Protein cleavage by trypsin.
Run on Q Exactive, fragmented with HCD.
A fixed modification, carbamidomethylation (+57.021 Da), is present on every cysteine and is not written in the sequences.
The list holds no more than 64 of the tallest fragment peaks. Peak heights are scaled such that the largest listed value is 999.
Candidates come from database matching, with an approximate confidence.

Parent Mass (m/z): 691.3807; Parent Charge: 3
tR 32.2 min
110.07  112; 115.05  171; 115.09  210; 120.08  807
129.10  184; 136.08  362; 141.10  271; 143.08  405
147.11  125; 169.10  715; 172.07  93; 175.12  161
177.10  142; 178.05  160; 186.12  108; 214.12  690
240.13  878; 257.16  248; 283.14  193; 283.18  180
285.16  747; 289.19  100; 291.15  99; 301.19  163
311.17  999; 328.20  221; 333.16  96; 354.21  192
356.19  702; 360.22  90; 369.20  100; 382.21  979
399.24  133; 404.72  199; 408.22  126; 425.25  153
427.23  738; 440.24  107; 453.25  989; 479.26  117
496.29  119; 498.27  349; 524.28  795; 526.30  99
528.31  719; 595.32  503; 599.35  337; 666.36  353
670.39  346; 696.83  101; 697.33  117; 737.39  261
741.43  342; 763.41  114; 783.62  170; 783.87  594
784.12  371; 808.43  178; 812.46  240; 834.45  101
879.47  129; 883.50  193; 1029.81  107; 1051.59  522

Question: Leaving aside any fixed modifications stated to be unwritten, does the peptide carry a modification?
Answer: The answer is no.

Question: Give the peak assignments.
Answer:
147.11 y1 +K
289.19 y3 +AA
360.22 y4 +A
528.31 y6 +PA
599.35 y7 +A
670.39 y8 +A
741.43 y9 +A
812.46 y10 +A
883.50 y11 +A
1051.59 y13 +PA
526.30 y13²⁺
143.08 b2 +AA
214.12 b3 +A
285.16 b4 +A
356.19 b5 +A
427.23 b6 +A
498.27 b7 +A
595.32 b8 +P
666.36 b9 +A
737.39 b10 +A
808.43 b11 +A
879.47 b12 +A
129.10 y1-H2O
115.09 a2
186.12 a3
257.16 a4
328.20 a5
399.24 a6
141.10 internal-AP-CO
169.10 internal-AP
240.13 internal-AAP
311.17 internal-AAAP
382.21 internal-PAAAA
453.25 internal-PAAAAA

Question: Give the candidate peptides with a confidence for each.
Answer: AAAAAAAPAAAAAAPAAAAAAPAAAAK
P(correct): 0.99
Alternatives: n/a

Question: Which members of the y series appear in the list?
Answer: y1, y3, y4, y6, y7, y8, y9, y10, y11 and y13.

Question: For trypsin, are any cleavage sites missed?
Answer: No site was missed.